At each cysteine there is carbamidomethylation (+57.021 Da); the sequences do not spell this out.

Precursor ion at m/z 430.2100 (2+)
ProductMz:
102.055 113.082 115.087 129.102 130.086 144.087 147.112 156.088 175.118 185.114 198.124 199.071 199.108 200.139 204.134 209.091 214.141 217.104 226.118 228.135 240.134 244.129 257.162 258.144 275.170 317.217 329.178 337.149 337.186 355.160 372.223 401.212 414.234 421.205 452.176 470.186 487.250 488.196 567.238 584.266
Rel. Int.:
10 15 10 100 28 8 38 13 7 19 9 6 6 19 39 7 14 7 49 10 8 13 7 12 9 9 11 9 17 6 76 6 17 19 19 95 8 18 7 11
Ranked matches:
* EDKDPQK, probability 98%
PTMs: none; Molecular formula: C35H58N10O15; Theoretical neutral mass: 858.4083 Da; Error: -3.3 ppm; Share of listed intensity explained: 64%; Cleavages seen: 4 of 6; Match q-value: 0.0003; Source protein: Neutrophil gelatinase-associated lipocalin (LCN2, P80188); Protein positions: 64-70; Residues the ladder does not order: E1-K3
Peak identities: 129.10 (y1-H2O); 470.19 (b4-H2O); 372.22 (y3); 226.12 (PQ internal); 147.11 (y1); 130.09 (y1-NH3); 421.21 (prec-H2O²⁺); 488.20 (b4); 244.13 (y4²⁺); 258.14 (y2-NH3); 102.06 (a1); 198.12 (PQ-CO internal); 275.17 (y2); 487.25 (y4); 567.24 (b5-H2O); 257.16 (y2-H2O); 355.16 (b3-H2O)

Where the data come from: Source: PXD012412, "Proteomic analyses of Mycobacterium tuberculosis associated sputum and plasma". The study covers Mycobacterium tuberculosis and Homo sapiens. Sample conditions: material: blood plasma; extract: FASP tryptic digest. Cleavage enzyme: trypsin. Fragment spectra were generated by HCD and measured on Q Exactive.